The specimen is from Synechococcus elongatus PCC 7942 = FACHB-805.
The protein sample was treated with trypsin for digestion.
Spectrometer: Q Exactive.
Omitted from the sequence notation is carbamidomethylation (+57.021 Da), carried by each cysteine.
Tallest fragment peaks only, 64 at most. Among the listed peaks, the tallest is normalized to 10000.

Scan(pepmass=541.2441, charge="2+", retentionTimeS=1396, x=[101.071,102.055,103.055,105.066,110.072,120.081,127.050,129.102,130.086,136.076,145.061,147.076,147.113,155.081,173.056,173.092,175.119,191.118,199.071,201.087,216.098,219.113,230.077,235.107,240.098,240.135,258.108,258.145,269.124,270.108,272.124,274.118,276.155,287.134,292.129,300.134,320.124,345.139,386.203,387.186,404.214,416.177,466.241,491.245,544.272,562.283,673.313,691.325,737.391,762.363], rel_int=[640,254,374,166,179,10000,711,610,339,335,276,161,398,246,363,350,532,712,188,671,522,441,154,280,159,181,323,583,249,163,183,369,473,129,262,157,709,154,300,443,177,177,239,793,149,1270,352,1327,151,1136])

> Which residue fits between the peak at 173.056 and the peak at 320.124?
Here the gap is 147.068, a match for phenylalanine (F) with its residue mass of 147.068.

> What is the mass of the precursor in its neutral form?
The value is 1080.474 Da, the product of (m/z − 1.00728) and 2.

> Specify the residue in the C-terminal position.
Lysine, i.e. K.

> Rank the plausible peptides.
#1 GDFAEASQEK (confidence 99%)

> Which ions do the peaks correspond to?
101.071 is imm. Q; 102.055 is imm. E; 120.081 is imm. F; 129.102 is y1-18; 130.086 is y1-17; 145.061 is a2; 147.113 is y1; 173.056 is b2; 173.092 is internal AE-28; 191.118 is internal FA-28; 201.087 is internal AE; 216.098 is internal SQ; 219.113 is internal FA; 240.098 is internal QE-18; 258.108 is internal QE; 258.145 is y2-18; 269.124 is internal ASQ-18; 272.124 is internal AEA; 276.155 is y2; 287.134 is internal ASQ; 292.129 is a3; 320.124 is b3; 345.139 is internal SQE; 386.203 is y3-18; 387.186 is y3-17; 404.214 is y3; 416.177 is internal EASQ; 491.245 is y4; 544.272 is y5-18; 562.283 is y5; 673.313 is y6-18; 691.325 is y6; 762.363 is y7

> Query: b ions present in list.
b2 and b3.